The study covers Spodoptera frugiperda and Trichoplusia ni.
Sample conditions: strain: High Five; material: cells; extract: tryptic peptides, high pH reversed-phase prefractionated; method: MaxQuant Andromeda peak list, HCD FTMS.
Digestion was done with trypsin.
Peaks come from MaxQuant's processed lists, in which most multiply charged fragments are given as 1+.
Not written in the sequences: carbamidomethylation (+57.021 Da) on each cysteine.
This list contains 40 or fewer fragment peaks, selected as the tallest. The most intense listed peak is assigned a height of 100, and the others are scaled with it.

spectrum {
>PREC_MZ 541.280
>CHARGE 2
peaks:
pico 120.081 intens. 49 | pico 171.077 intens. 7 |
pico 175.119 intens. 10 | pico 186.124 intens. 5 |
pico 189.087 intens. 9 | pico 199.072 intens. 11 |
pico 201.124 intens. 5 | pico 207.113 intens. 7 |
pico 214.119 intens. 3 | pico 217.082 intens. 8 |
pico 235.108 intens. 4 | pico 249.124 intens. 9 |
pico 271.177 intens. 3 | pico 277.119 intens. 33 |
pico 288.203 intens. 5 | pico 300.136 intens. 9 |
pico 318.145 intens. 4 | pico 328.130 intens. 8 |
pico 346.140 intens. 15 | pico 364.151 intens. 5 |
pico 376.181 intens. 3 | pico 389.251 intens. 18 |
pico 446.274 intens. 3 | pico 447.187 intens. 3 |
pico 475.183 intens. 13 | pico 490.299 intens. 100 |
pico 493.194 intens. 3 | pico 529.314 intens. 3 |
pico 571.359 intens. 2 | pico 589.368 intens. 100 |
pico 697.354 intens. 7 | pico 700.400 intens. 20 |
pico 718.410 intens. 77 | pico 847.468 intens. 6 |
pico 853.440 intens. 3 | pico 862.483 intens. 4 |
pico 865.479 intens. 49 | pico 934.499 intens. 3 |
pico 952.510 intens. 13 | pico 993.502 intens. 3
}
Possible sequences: {"ESFEVTTLR": "99%"}
Modified residues: none; Calculated monoisotopic mass: 1080.5451 Da; Precursor neutral mass: 1080.545 Da
Identified fragments:
- 175.119: y1
- 288.203: y2
- 389.251: y3
- 490.299: y4
- 589.368: y5
- 718.410: y6
- 865.479: y7
- 952.510: y8
- 217.082: b2
- 364.151: b3
- 493.194: b4
- 271.177: y2-NH3
- 571.359: y5-H2O
- 700.400: y6-H2O
- 847.468: y7-H2O
- 934.499: y8-H2O
- 199.072: b2-H2O
- 346.140: b3-H2O
- 475.183: b4-H2O
- 189.087: a2
- 201.124: internal VT
- 207.113: internal SF-CO
- 235.108: internal SF
- 249.124: internal FE-CO
- 277.119: internal FE
- 120.081: imm(F)